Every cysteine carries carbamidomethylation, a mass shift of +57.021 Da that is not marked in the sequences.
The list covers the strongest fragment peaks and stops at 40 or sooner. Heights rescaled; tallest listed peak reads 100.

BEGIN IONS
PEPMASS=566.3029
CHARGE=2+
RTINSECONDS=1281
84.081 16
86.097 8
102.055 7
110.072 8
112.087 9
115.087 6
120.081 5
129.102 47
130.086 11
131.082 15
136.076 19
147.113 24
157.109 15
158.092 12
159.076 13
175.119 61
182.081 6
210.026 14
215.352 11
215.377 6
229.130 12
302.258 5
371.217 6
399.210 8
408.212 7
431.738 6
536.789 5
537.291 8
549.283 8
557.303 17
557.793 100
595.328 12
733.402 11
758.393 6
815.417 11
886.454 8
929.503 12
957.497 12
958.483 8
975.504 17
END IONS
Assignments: 175.12 y1 | 733.40 y7 | 975.50 y10 | 399.21 b4 | 595.33 b6 | 758.39 b7 | 815.42 b8 | 408.21 b8++ | 886.45 b9 | 957.50 b10 | 157.11 y1-H2O | 158.09 y1-NH3 | 229.13 y2-NH3 | 958.48 y10-NH3 | 371.22 a4 | 557.30 prec-H2O++ | 557.79 prec-NH3++ | 112.09 imm R-NH3 | 136.08 imm Y
Call: RGNAPVYGAAR
Probability correct: 99%
Other contenders: none
Mods: none; Molecular formula: C48H78N18O14; Calculated mass: 1130.5945 Da; Precursor error: -2.9 ppm; Share of listed intensity explained: 59%; Source protein: peptidylprolyl isomerase (Esi_0201_0031, D8LI28); Position in protein: 315-325; Organism: Ectocarpus siliculosus; Precursor neutral mass: 1130.591 Da; Residues the ladder does not order: G2-A4, P5-V6

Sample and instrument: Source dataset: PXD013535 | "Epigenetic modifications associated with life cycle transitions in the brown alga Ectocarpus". The sample was taken from Ectocarpus siliculosus. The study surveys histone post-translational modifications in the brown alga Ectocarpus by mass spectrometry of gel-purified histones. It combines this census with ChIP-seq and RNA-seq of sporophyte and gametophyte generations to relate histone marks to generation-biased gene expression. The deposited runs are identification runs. Sample conditions: strain: Ec32; material: histones from isolated nuclei; extract: acid-extracted histones, SDS-PAGE gel band, protease digest. The peptides come from proteins digested with trypsin. Fragment spectra were generated by HCD and measured on Q Exactive HF-X.